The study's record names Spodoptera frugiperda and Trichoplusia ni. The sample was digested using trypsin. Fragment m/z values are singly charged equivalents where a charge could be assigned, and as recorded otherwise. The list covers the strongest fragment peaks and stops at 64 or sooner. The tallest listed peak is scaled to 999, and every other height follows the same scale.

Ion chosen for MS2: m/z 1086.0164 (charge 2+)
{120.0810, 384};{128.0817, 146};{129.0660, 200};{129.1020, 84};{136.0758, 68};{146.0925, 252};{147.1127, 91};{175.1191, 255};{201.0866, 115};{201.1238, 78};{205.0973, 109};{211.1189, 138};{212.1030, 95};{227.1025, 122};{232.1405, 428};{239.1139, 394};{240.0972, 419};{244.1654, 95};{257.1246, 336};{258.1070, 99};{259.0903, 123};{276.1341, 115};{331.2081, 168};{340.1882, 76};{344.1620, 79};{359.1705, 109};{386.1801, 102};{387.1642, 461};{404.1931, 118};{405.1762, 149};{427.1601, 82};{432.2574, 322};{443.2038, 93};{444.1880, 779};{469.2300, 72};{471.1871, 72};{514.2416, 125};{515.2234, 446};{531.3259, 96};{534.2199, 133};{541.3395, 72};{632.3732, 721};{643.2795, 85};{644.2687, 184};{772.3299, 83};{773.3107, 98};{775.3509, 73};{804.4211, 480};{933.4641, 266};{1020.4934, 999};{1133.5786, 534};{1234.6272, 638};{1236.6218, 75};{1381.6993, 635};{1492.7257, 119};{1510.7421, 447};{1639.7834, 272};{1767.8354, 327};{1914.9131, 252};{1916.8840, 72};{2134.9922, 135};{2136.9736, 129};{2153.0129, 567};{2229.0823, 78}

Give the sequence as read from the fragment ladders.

The precursor ion (m/z 1086.0164, charge 2+) has a neutral mass of 2170.018 Da.

The y series is read from the C-terminus and starts from water plus a proton (19.018):
y1 175.1191: +156.1013 = R
y2 232.1405: +57.0214 = G
y3 331.2081: +99.0676 = V
y4 432.2574: +101.0493 = T
y5 531.3259: +99.0685 = V
y6 632.3732: +101.0473 = T
y8 804.4211: +172.0479 = a gap (could be D + G, in either order)
y9 933.4641: +129.0430 = E
y10 1020.4934: +87.0293 = S
y11 1133.5786: +113.0852 = L/I
y12 1234.6272: +101.0486 = T
y13 1381.6993: +147.0721 = F
y14 1510.7421: +129.0428 = E
y15 1639.7834: +129.0413 = E
y ion 1767.8354: +128.0520 = a gap (could be Q, or A + G, in either order)
y ion 1914.9131: +147.0777 = F
Last y ion to MH+: 256.11 = possibly Q + Q

b-ion series, N-terminus onward, starting at 1.007 (a proton):
b2 257.1246: +256.1173 = possibly Q + Q
b3 404.1931: +147.0685 = F

These steps get as far as {256.1173}F{128.0520}EEFTLSE{172.0479}TVTVGR, leaving the gaps open. Leu and Ile weigh the same, so both are written L.

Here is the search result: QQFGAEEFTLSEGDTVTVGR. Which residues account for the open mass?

256.1173 = QQ (calculated 256.117)
128.0520 = GA (calculated 128.059)
172.0479 = GD (calculated 172.048)
Its calculated mass is 2170.018 Da, and the precursor gives 2170.018.

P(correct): 99%
Annotation:
120.0810  F immonium
129.0660  int GA
175.1191  y1+
201.0866  int AE
201.1238  int LS
205.0973  int FG
232.1405  y2+
239.1139  b2-H2O+
240.0972  b2-NH3+
257.1246  b2+
258.1070  int GAE
259.0903  int EE
276.1341  int QF
331.2081  y3+
386.1801  b3-H2O+
387.1642  b3-NH3+
404.1931  b3+
405.1762  int FGAE
432.2574  y4+
443.2038  b4-H2O+
444.1880  b4-NH3+
514.2416  b5-H2O+
515.2234  b5-NH3+
531.3259  y5+
632.3732  y6+
643.2795  b6-H2O+
644.2687  b6-NH3+
772.3299  b7-H2O+
773.3107  b7-NH3+
804.4211  y8+
933.4641  y9+
1020.4934  y10+
1133.5786  y11+
1234.6272  y12+
1381.6993  y13+
1492.7257  y14-H2O+
1510.7421  y14+
1639.7834  y15+
1767.8354  y17+
1914.9131  y18+